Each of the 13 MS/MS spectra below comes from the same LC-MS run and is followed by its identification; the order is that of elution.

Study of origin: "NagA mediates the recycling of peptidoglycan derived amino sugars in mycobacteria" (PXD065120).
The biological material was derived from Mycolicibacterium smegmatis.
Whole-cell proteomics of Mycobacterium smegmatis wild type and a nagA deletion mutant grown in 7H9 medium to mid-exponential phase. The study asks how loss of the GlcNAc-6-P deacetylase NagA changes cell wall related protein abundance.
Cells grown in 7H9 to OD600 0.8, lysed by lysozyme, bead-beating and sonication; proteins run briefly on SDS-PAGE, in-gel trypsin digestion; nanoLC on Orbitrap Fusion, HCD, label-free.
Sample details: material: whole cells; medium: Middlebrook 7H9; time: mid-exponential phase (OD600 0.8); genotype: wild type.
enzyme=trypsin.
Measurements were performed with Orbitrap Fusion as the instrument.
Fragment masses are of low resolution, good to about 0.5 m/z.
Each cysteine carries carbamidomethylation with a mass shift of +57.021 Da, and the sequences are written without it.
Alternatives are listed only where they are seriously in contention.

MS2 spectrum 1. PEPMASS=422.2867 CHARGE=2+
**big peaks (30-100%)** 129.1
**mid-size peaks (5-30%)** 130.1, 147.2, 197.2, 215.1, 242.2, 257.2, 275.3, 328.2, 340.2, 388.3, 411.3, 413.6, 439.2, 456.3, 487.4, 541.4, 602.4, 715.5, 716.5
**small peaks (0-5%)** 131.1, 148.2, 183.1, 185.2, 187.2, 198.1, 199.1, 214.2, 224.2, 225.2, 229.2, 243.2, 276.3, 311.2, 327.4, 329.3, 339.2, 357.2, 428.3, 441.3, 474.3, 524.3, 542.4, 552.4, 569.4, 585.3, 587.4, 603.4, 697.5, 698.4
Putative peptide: KLDVIKK
Probability: 0.99
Chemical formula: C39H74N10O10 | Theoretical neutral mass: 842.5589 Da | Order not shown by the fragments: none
Peaks accounted for: 129.1: y1-H2O, 147.2: y1, 214.2: a2, 224.2: b2-H2O, 242.2: b2, 257.2: y2-H2O, 275.3: y2, 339.2: b3-H2O, 340.2: b3-NH3, 357.2: b3, 388.3: y3, 413.6: prec-H2O++, 428.3: a4, 439.2: b4-NH3, 456.3: b4, 487.4: y4, 541.4: a5, 569.4: b5, 602.4: y5, 603.4: y5 isotope, 715.5: y6, 716.5: y6 isotope

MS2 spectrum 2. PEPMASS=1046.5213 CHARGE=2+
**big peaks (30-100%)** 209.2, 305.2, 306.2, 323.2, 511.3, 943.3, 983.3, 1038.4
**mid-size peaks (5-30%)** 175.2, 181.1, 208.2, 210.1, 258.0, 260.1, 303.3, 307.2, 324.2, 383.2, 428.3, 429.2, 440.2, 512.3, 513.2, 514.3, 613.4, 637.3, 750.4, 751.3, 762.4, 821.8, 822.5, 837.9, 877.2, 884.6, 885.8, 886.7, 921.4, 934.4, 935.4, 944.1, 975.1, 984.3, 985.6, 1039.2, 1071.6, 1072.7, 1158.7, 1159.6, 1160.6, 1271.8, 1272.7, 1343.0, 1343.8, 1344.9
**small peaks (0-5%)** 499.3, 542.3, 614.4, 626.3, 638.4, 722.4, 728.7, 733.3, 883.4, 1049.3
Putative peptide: HANPCGIAISSTSVADAHRK
Probability: 0.99
Chemical formula: C86H142N30O29S | Theoretical neutral mass: 2091.0280 Da | Order not shown by the fragments: H1-A2, P4-G6, S11-T12, S13-A15, R19-K20
Peaks accounted for: 181.1: a2, 209.2: b2, 303.3: y2, 305.2: b3-H2O, 323.2: b3, 440.2: y3, 511.3: y4, 626.3: y5, 637.3: b6, 722.4: a7, 733.3: b7-NH3, 750.4: b7, 883.4: y8, 885.8: y17++, 934.4: b9, 1038.4: prec-NH3++, 1071.6: y10, 1158.7: y11, 1271.8: y12, 1343.0: y13

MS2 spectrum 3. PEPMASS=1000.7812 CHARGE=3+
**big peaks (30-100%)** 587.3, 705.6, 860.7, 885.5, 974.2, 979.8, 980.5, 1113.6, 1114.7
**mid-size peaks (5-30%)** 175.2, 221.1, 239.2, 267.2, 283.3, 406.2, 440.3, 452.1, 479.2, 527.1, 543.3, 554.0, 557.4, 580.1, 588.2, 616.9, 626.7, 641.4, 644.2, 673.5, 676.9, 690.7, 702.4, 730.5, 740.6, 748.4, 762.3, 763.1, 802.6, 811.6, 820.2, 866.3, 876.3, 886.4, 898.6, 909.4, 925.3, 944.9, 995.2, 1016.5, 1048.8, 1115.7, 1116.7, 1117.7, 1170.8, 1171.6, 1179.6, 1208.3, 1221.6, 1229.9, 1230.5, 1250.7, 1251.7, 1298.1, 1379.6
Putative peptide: M[+15.9949]EEHTQGSHVEAGIVEHPNAEDFGHAR
Probability: 0.99
Chemical formula: C125H186N40O45S | Theoretical neutral mass: 2999.3216 Da | Order not shown by the fragments: M1-E3, Q6-H9, N19-E21, G24-A26
Peaks accounted for: 175.2: y1, 406.2: b3, 440.3: y4, 527.1: b9++, 543.3: b4, 557.4: y10++, 587.3: y5, 588.2: y5 isotope, 641.4: b11++, 644.2: b5, 676.9: b12++, 702.4: y6, 705.6: b13++, 762.3: b14++, 811.6: b15++, 820.2: y23+++, 860.7: y16++, 876.3: b16++, 925.3: y17++, 944.9: b17++, 974.2: y18++, 1016.5: y9, 1113.6: y10, 1114.7: y10 isotope, 1229.9: y23++, 1250.7: y11, 1298.1: y24++, 1379.6: y12

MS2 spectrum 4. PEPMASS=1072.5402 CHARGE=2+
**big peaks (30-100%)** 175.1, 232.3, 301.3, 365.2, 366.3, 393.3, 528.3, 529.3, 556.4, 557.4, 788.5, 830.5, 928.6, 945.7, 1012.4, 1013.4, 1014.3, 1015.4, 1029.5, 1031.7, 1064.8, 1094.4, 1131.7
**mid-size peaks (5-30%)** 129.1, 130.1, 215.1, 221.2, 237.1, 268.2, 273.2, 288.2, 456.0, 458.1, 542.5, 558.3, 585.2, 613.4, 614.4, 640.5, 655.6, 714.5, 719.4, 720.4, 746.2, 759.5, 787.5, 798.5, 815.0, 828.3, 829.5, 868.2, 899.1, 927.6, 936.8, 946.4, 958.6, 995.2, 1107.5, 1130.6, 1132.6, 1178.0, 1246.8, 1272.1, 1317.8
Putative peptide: VGVHYGTNADTAEQTAQLIR
Probability: 0.99
Chemical formula: C91H146N28O32 | Theoretical neutral mass: 2143.0658 Da | Order not shown by the fragments: V1-H4, A9-D10, E13-A16, Q17-L18
Peaks accounted for: 129.1: a2, 175.1: y1, 288.2: y2, 365.2: a4, 393.3: b4, 528.3: a5, 529.3: y4, 556.4: b5, 585.2: a6, 613.4: b6, 714.5: b7, 828.3: b8, 958.6: y8, 1029.5: y9, 1130.6: y10

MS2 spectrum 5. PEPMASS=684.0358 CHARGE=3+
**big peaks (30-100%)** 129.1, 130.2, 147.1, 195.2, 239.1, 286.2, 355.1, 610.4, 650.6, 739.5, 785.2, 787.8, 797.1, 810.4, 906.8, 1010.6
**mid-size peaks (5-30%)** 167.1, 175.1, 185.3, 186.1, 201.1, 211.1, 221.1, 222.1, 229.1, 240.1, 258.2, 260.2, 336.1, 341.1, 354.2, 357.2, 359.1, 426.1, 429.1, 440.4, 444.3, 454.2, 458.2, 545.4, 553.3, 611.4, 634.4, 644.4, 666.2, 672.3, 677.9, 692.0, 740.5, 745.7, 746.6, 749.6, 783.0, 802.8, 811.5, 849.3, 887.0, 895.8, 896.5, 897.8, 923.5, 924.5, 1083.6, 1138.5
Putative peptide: THDKADDIAALRDGLPTLK
Probability: 0.99
Chemical formula: C88H148N26O30 | Theoretical neutral mass: 2049.0855 Da | Order not shown by the fragments: A10-G14, P16-T17
Peaks accounted for: 129.1: y1-H2O, 147.1: y1, 211.1: a2, 221.1: b2-H2O, 239.1: b2, 260.2: y2, 286.2: y5++, 336.1: b3-H2O, 354.2: b3, 458.2: y4, 553.3: b5, 634.4: y12++, 650.6: y18+++, 692.0: y13++, 749.6: y14++, 785.2: y15++, 797.1: b15++, 849.3: y16++, 887.0: b17-H2O++, 896.5: b8, 906.8: y17++, 1083.6: y10

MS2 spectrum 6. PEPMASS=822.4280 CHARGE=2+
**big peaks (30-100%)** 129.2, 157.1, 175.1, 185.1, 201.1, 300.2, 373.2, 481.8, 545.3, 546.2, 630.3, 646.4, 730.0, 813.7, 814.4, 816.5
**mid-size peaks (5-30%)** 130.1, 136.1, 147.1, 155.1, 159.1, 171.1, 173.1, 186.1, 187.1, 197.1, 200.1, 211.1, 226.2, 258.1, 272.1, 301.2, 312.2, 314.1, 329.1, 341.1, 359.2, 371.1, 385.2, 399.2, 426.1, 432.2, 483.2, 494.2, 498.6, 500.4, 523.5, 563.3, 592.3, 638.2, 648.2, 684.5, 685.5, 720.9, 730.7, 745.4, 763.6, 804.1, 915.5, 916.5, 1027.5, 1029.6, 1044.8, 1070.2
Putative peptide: ATADAADIVAVTPVDSK
Probability: 0.99
Chemical formula: C70H118N18O27 | Theoretical neutral mass: 1642.8414 Da | Order not shown by the fragments: A1-T2, A3-D4, A5-I8, P13-S16
Peaks accounted for: 129.2: y1-H2O, 147.1: y1, 155.1: b2-H2O, 173.1: b2, 226.2: b3-H2O, 341.1: b4-H2O, 359.2: b4, 483.2: b6-H2O, 545.3: y5, 646.4: y6, 745.4: y7, 813.7: prec-H2O++, 816.5: y8, 915.5: y9

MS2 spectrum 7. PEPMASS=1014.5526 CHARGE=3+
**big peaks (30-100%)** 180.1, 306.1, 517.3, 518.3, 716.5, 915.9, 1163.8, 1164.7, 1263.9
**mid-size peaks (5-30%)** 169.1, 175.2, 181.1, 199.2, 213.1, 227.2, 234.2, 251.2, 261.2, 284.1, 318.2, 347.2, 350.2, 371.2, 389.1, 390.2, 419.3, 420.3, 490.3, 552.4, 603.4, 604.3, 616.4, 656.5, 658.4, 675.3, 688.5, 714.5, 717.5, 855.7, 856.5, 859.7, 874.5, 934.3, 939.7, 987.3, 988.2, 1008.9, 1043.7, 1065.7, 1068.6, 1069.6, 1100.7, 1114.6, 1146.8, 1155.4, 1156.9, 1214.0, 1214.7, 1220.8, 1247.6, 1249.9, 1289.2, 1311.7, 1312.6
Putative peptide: ILAPAHLPQEQSQRPGHIPGAINVPWSK
Probability: 0.90
Chemical formula: C138H217N41O37 | Theoretical neutral mass: 3040.6359 Da | Order not shown by the fragments: P4-A5, P8-I18, P19-I22, S27-K28
Peaks accounted for: 199.2: a2, 227.2: b2, 234.2: y2, 420.3: y3, 517.3: y4, 518.3: y4 isotope, 603.4: b6, 616.4: y5, 688.5: a7 or y13++, 716.5: b7, 859.7: y23+++, 915.9: y25+++, 1008.9: prec-H2O+++, 1068.6: y10, 1069.6: y10 isotope, 1156.9: b22++, 1163.8: y21++, 1311.7: b25++

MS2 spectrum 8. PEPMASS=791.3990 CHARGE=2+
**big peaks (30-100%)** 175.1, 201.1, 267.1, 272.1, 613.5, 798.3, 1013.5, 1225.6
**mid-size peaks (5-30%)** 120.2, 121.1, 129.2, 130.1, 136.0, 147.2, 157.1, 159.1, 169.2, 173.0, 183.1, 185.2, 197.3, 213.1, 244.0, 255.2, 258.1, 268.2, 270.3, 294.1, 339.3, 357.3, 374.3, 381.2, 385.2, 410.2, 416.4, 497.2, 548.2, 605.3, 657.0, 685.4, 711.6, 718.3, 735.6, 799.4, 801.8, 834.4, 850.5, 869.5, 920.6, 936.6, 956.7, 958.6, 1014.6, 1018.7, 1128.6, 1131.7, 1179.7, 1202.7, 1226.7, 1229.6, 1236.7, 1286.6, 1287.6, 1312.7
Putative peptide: VGLSPDGSASYYLPR
Probability: 0.99
Chemical formula: C71H108N18O23 | Theoretical neutral mass: 1580.7835 Da | Order not shown by the fragments: V1-G2
Peaks accounted for: 129.2: a2, 136.0: immonium Y, 157.1: b2, 175.1: y1, 255.2: y2-NH3, 270.3: b3, 272.1: y2, 339.3: b4-H2O, 357.3: b4, 385.2: y3, 548.2: y4, 613.5: y11++, 657.0: y12++, 711.6: y5, 798.3: y6, 799.4: y6 isotope, 869.5: y7, 956.7: y8, 1013.5: y9, 1014.6: y9 isotope, 1128.6: y10, 1179.7: b12-H2O, 1225.6: y11, 1226.7: y11 isotope, 1312.7: y12

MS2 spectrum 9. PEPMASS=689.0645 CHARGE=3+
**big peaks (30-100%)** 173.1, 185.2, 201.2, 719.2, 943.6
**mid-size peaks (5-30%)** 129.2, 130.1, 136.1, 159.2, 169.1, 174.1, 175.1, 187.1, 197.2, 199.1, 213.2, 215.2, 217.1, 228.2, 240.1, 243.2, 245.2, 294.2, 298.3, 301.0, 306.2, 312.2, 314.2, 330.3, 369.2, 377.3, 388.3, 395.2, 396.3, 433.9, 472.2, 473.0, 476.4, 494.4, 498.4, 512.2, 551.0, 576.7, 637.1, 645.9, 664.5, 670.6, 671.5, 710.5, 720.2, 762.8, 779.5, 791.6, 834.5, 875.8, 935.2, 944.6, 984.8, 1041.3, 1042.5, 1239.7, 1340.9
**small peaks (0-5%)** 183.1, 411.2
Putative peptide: TVLESVPPVTVPSEIEKLK
Probability: 0.90
Chemical formula: C94H161N21O30 | Theoretical neutral mass: 2064.1718 Da | Order not shown by the fragments: T1-V2, E4-V6, P8-T10, P12-E16, K17-K19
Peaks accounted for: 129.2: y1-H2O, 173.1: a2, 183.1: b2-H2O, 201.2: b2, 243.2: y2-NH3, 314.2: b3, 388.3: y3, 670.6: y12++, 719.2: y13++, 943.6: y8, 944.6: y8 isotope, 1042.5: y9

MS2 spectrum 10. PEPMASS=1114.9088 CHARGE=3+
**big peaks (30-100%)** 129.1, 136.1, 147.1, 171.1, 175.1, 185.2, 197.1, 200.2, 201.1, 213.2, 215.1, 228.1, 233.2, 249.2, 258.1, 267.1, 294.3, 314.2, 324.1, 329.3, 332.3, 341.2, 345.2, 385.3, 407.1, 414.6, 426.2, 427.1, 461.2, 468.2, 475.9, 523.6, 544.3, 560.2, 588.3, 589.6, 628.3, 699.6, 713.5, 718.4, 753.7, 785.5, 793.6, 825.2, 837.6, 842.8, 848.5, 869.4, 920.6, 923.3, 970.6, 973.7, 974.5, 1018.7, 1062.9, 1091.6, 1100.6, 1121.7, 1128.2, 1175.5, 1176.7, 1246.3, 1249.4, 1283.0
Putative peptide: GHHEVGTAGQAEINYKFNTLLAAADDVLLFK
Probability: 0.90
Chemical formula: C151H232N40O46 | Theoretical neutral mass: 3341.7044 Da | Order not shown by the fragments: G1-H3, G6-T7, A8-G9, Q10-A23, A24-L29
Peaks accounted for: 129.1: y1-H2O, 136.1: immonium Y, 147.1: y1, 294.3: y2, 332.3: b3, 461.2: b4, 560.2: b5, 718.4: b7, 920.6: y8, 1249.4: y22++

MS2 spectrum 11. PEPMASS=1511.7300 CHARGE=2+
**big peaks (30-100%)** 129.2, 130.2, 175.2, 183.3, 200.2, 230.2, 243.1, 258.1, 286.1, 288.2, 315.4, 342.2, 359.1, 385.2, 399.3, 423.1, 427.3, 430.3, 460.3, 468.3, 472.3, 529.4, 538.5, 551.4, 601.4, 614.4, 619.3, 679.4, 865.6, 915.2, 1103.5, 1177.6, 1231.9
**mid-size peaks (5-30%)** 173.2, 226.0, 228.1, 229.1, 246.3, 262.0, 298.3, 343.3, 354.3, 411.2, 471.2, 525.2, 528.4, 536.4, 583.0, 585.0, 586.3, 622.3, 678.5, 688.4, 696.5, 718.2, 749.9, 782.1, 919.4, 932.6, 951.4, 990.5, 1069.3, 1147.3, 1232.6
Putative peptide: TQIEEVTNQAVEADYEVHTFVTELEK
Probability: 0.90
Chemical formula: C132H204N32O49 | Theoretical neutral mass: 3021.4455 Da | Order not shown by the fragments: T1-Q2, I3-E4, V6-Q9, A10-V17, H18-T19, T22-K26
Peaks accounted for: 129.2: y1-H2O, 230.2: b2, 315.4: a3, 472.3: b4, 601.4: b5, 619.3: y5, 718.2: y6, 865.6: y7, 990.5: y17++, 1103.5: y9

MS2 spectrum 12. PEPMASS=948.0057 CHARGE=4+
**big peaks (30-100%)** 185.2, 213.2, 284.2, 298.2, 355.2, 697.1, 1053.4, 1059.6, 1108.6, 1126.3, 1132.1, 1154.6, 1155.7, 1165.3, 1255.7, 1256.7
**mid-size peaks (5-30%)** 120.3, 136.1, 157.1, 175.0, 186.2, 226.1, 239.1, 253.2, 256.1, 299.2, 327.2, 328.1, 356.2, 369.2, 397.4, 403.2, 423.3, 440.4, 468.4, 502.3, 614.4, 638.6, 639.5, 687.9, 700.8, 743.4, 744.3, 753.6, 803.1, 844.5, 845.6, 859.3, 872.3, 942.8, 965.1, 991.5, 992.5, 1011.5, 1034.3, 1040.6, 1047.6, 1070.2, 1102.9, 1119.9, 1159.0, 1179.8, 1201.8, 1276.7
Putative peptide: LAIVAFGPQTLALGGREFDDVILHTYFTPETLQR
Probability: 0.90
Chemical formula: C175H270N44O50 | Theoretical neutral mass: 3787.9937 Da | Order not shown by the fragments: L1-A2, F6-Q9, T10-I22, P29-Q33
Peaks accounted for: 136.1: immonium Y, 157.1: a2 or y1-H2O, 175.0: y1, 185.2: b2, 298.2: b3, 397.4: b4, 468.4: b5, 697.1: y11++, 743.4: y6, 744.3: y6 isotope, 753.6: y12++, 844.5: y7, 845.6: y7 isotope, 965.1: y25+++, 991.5: y8, 1154.6: y9, 1155.7: y9 isotope, 1255.7: y10, 1256.7: y10 isotope

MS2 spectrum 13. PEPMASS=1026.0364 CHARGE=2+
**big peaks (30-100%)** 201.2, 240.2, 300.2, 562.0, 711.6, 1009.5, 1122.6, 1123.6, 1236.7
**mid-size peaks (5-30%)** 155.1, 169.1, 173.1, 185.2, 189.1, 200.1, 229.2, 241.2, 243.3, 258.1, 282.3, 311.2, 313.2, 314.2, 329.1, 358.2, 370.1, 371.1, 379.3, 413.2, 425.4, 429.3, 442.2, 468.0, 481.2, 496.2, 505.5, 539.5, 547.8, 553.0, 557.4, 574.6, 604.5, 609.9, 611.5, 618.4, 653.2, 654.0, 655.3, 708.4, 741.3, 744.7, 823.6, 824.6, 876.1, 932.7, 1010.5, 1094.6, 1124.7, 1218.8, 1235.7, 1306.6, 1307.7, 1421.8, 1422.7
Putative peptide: LSVGIEHSADLLADLEQALG
Probability: 0.90
Chemical formula: C89H147N23O32 | Theoretical neutral mass: 2050.0582 Da | Order not shown by the fragments: L1-S2, G4-S8, A9-D10, L15-A18, L19-G20
Peaks accounted for: 173.1: a2, 189.1: y2, 201.2: b2, 282.3: b3-H2O, 300.2: b3, 329.1: a4, 370.1: y4-H2O, 442.2: a5, 562.0: b11++, 654.0: b13++, 708.4: a7, 711.6: b14++, 823.6: b8, 824.6: b8 isotope, 1009.5: b10, 1010.5: b10 isotope, 1122.6: b11, 1123.6: b11 isotope, 1235.7: b12, 1306.6: b13, 1421.8: b14, 1422.7: b14 isotope